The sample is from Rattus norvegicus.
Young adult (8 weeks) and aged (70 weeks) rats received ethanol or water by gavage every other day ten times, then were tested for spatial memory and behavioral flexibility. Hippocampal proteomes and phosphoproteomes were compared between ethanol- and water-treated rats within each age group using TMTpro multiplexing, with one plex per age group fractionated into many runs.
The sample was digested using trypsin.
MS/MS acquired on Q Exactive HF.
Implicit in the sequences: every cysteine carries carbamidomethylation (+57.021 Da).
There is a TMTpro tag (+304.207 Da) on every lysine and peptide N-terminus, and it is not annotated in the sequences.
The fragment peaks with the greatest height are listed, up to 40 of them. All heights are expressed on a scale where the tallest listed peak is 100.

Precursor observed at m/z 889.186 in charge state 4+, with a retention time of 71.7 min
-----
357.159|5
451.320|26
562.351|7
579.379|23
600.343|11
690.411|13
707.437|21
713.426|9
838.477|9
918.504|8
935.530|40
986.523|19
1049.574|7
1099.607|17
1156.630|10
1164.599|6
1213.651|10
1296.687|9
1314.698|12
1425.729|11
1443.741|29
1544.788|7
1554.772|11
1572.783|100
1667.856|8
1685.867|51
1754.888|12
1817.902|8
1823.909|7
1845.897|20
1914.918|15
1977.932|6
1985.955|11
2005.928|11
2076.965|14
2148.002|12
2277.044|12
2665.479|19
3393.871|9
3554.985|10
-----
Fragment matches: y1 +K = 451.320; y2 +Q = 579.379; y3 +Q = 707.437; y4 +M = 838.477; y5 +P = 935.530; y6 +N = 1049.574; y7 +D = 1164.599; b3 +ASH = 600.343; b4 +L = 713.426; b7 +GSE = 986.523; b8 +L = 1099.607; b9 +G = 1156.630; b10 +G = 1213.651; b11 +T = 1314.698; b12 +E = 1443.741; b13 +E = 1572.783; b14 +L = 1685.867; b15 +C = 1845.897; b16 +C = 2005.928; b17 +A = 2076.965; b18 +A = 2148.002; b19 +E = 2277.044; y2-NH3 = 562.351; y3-NH3 = 690.411; y5-NH3 = 918.504; b11-H2O = 1296.687; b12-H2O = 1425.729; b13-H2O = 1554.772; b14-H2O = 1667.856; a13 = 1544.788; a15 = 1817.902; a16 = 1977.932; int(PMQ) = 357.159
Putative IDs:
#1 ASHLGSELGGTEELCCAAELDNPMQQK - 99%
Modifications: only the fixed ones
Bonds covered: 22 of 26
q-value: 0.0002
Protein: C2CD2-like (C2cd2l, F7EUW3)
Protein's organism: Rattus norvegicus
Measured neutral mass: 3552.715 Da